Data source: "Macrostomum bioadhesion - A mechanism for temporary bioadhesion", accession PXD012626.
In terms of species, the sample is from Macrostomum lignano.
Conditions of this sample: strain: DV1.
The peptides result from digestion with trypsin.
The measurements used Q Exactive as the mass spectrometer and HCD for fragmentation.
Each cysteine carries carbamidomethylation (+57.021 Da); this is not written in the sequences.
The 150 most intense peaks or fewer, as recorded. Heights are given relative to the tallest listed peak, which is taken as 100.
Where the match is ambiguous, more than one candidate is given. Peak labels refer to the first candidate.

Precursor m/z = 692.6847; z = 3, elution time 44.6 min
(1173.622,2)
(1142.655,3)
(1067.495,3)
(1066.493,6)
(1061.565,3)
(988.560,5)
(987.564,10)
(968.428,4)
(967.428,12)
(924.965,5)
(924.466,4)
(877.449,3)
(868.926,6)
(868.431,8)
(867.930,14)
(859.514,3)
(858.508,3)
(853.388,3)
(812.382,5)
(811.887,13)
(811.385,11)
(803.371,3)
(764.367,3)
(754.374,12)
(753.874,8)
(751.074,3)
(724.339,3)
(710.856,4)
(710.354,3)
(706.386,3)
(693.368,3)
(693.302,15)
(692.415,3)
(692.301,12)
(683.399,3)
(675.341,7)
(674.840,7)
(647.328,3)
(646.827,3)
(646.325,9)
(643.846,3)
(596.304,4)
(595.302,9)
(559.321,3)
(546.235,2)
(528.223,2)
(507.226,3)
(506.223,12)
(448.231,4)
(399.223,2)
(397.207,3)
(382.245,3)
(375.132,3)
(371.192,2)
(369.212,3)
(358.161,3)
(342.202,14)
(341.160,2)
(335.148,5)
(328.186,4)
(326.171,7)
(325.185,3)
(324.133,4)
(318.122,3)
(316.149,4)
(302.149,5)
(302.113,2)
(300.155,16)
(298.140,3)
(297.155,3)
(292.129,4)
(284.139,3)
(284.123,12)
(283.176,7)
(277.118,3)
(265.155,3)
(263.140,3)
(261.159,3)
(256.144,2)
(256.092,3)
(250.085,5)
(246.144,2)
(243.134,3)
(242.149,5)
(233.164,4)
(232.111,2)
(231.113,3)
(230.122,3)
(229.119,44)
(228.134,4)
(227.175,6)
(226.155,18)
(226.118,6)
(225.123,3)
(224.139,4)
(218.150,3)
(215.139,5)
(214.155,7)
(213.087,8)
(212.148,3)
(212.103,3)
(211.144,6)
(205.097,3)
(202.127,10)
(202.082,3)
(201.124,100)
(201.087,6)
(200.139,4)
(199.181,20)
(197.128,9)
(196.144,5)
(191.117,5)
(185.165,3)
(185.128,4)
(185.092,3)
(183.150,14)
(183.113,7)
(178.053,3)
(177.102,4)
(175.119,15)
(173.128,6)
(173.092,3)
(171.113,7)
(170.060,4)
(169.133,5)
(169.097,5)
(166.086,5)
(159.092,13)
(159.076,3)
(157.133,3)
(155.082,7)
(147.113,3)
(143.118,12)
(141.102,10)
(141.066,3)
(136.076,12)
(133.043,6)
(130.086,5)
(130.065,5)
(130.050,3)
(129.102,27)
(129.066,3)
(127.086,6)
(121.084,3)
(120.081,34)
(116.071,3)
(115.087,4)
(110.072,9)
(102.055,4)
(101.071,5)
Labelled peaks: 175.119 y1 +R, 335.148 y2 +C, 448.231 y3 +L, 595.302 y4 +F, 724.339 y5 +E, 853.388 y6 +E, 967.428 y7 +N, 1066.493 y8 +V, 646.325 y10++ +PK, 674.840 y11++ +G, 710.354 y12++ +A, 753.874 y13++ +S, 811.385 y14++ +D, 867.930 y15++ +I, 924.466 y16++ +I, 229.119 b2 +DL, 342.202 b3 +I, 318.122 y2-NH3, 201.124 a2, 226.118 int(AGP), 283.176 int(GPK), 298.140 int(IDS-H2O), 316.149 int(IDS), 382.245 int(GPKV), 102.055 immonium E, 120.081 immonium F, 133.043 immonium C(cam), 121.084 immonium F iso1, 202.127 a2 iso1, 230.122 b2 iso1, 596.304 y4 iso1, 646.827 y10++ iso1, 647.328 y10++ iso2, 675.341 y11++ iso1, 710.856 y12++ iso1, 754.374 y13++ iso1, 811.887 y14++ iso1, 812.382 y14++ iso2, 868.431 y15++ iso1, 868.926 y15++ iso2, 924.965 y16++ iso1, 968.428 y7 iso1, 1067.495 y8 iso1
Peptide: DLIIDSAGPKVNEEFLCR (0.99)
Modifications: only the fixed ones
Formula: C90H146N24O30S
Precursor mass error: -1.7 ppm
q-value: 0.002
Measured neutral mass: 2075.032 Da
Termini: one end was not made by the enzyme